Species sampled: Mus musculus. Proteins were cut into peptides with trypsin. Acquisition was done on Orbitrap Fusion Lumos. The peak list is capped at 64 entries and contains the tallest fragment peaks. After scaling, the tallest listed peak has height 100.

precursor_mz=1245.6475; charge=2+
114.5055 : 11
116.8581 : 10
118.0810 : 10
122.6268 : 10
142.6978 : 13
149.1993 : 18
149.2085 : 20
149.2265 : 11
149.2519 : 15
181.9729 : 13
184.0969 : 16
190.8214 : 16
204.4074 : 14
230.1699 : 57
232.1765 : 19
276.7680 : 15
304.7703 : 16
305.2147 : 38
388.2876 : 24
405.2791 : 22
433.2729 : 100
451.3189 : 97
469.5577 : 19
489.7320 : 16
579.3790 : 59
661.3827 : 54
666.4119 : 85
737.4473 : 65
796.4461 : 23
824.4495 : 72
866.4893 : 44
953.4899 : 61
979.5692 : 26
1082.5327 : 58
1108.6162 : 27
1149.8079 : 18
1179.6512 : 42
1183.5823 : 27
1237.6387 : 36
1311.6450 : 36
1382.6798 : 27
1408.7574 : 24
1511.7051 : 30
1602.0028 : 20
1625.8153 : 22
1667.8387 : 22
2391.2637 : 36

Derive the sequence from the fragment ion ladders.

Charge 2+ and m/z 1245.6475 put the neutral mass of the precursor at 2489.280 Da.

y ions in order from the C-terminus, measured from water plus a proton (19.018):
y1 451.3189: +432.3011 = K(+304.21)
y2 579.3790: +128.0601 = Q
y3 666.4119: +87.0329 = S
y4 737.4473: +71.0354 = A
y5 866.4893: +129.0420 = E
y6 979.5692: +113.0799 = L/I
y7 1108.6162: +129.0470 = E
y8 1179.6512: +71.0350 = A
y10 1408.7574: +229.1062 = a gap that could be Q + T
From: last y ion; to: whole peptide (MH+); difference: 1081.53 = a gap that this step does not resolve

Starting from a proton (1.007), the b series reads from the N-terminus:
b1 433.2729: +432.2656 = Q with the terminal +304.21
b ion 661.3827: +228.1098 = a gap that could be D + L/I, or E + V, or M + P
b ion 824.4495: +163.0668 = Y
b ion 953.4899: +129.0404 = E
b ion 1082.5327: +129.0428 = E
b ion 1183.5823: +101.0496 = T
b ion 1311.6450: +128.0627 = Q
b ion 1382.6798: +71.0348 = A
b ion 1511.7051: +129.0253 = E

What the steps support is [+304.2071]-Q[228.1098 Da]YEETQAELEASQK[+304.2071]; they leave the rest open. Each L may be isoleucine.

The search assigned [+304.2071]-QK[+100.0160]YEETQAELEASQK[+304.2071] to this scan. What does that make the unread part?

Gap 228.1098 -> K[+100.0160] (228.111)
Calculated mass 2489.278 Da; observed 2489.280 Da.

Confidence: 0.90
Peak annotations:
- 451.32: y1
- 579.38: y2
- 666.41: y3
- 737.45: y4
- 866.49: y5
- 979.57: y6
- 1108.62: y7
- 1179.65: y8
- 1408.76: y10
- 433.27: b1
- 661.38: b2
- 824.45: b3
- 953.49: b4
- 1082.53: b5
- 1183.58: b6
- 1311.65: b7
- 1382.68: b8
- 1511.71: b9
- 405.28: a1
- 796.45: a3
- 305.21: tag ion